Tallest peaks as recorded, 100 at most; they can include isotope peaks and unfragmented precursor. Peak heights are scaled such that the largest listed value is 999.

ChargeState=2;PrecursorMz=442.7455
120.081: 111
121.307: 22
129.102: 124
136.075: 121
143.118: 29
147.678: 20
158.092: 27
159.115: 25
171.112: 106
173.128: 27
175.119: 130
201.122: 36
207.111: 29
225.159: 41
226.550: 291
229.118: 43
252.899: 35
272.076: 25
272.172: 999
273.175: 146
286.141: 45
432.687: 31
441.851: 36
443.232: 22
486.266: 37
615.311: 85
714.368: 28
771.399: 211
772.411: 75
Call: IGVEVDPR (prob. 99%)
Calculated monoisotopic mass: 883.4763 Da | Intensity explained: 64% | Bonds covered: 6 of 7 | Observed mass: 883.476 Da | Residues the ladder does not order: V5-D6
Fragment ions: a2 143.118 | y1-NH3 158.092 | b2 171.112 | y1 175.119 | int. VE-CO 201.122 | int. VE 229.118 | y2 272.172 | y2 isotope 273.175 | int. GVE 286.141 | y4 486.266 | y5 615.311 | y7 771.399

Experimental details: Derived from Fomitopsis pinicola. Digestion: trypsin. Instrument used: Orbitrap Exploris 480.